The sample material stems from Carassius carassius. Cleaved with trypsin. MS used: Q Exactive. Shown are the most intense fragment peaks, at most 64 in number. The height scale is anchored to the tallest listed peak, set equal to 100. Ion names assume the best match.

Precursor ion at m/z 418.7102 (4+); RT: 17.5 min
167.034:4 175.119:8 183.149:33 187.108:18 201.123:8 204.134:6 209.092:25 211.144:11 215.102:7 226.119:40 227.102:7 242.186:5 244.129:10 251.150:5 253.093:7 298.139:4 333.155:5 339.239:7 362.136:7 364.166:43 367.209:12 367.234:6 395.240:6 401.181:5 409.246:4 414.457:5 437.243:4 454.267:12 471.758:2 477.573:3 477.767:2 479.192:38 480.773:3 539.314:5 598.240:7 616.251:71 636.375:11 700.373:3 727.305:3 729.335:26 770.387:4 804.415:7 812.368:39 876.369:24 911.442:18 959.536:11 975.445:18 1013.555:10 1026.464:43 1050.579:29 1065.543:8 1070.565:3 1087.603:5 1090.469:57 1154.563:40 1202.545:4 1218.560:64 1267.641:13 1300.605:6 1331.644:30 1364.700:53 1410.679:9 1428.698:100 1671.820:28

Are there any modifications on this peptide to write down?
Yes: oxidation on M8 and carbamidomethylation on C12.

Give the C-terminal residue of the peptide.
Lysine, written K.

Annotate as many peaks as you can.
183.149 int(PL-CO) | 187.108 y2-NH3 | 204.134 y2 | 211.144 int(PL) | 215.102 int(DV) | 226.119 b2-H2O | 227.102 b2-NH3 | 242.186 int(LK) | 244.129 b2 | 251.150 int(IH) | 253.093 int(HD) | 339.239 int(KPL) | 362.136 int(DVM[Oxidation]) | 364.166 y3 | 414.457 prec-NH3++++ | 437.243 b4-NH3 | 454.267 b4 | 479.192 y4 | 598.240 y5-H2O | 616.251 y5 | 700.373 int(PLKDVM[Oxidation]) | 729.335 y6 | 770.387 y13-NH3++ | 812.368 y7-CH4SO | 876.369 y7 | 911.442 y8-CH4SO | 975.445 y8 | 1026.464 y9-CH4SO | 1090.469 y9 | 1154.563 y10-CH4SO | 1218.560 y10 | 1267.641 y11-CH4SO | 1331.644 y11 | 1364.700 y12-CH4SO | 1410.679 y12-H2O | 1428.698 y12 | 1671.820 prec

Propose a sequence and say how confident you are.
1) DKPLKDVM[Oxidation]IHDC[Carbamidomethyl]GK: 99%

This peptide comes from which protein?
Peptidyl-prolyl cis-trans isomerase (LOC113043173, A0A6P6JEI0, Carassius auratus), residues 212 to 225.